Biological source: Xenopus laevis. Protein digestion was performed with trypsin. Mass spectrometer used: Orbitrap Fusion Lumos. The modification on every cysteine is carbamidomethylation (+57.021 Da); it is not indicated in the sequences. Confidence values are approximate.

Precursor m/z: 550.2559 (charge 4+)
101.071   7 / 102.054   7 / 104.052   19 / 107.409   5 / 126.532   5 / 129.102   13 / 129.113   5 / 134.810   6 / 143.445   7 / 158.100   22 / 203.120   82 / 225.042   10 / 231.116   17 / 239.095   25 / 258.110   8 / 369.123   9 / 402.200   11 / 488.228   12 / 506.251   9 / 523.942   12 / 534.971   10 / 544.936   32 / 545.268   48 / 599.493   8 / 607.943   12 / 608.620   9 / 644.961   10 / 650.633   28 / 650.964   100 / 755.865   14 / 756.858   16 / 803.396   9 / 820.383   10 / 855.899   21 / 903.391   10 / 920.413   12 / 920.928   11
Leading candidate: MVQEAETYKAEDEQQRDK - 90%
Modifications: none | Chemical formula: C90H144N26O36S | Monoisotopic mass: 2196.9957 Da | Explained intensity: 35% | Cleavages seen: 6 of 17 | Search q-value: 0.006 | Measured neutral mass: 2196.994 Da
Ion assignments:
101.071   7 = immonium Q / 102.054   7 = immonium E / 104.052   19 = immonium M / 107.409   5 = ? / 126.532   5 = ? / 129.102   13 = y1-18 / 129.113   5 = immonium R / 134.810   6 = ? / 143.445   7 = ? / 158.100   22 = ? / 203.120   82 = a2 / 225.042   10 = ? / 231.116   17 = b2 / 239.095   25 = ? / 258.110   8 = ? / 369.123   9 = ? / 402.200   11 = y6^2 / 488.228   12 = ? / 506.251   9 = ? / 523.942   12 = ? / 534.971   10 = ? / 544.936   32 = ? / 545.268   48 = ? / 599.493   8 = ? / 607.943   12 = ? / 608.620   9 = ? / 644.961   10 = ? / 650.633   28 = ? / 650.964   100 = ? / 755.865   14 = y12^2 / 756.858   16 = ? / 803.396   9 = y6 / 820.383   10 = y13^2 / 855.899   21 = y14^2 / 903.391   10 = ? / 920.413   12 = y15^2 / 920.928   11 = ?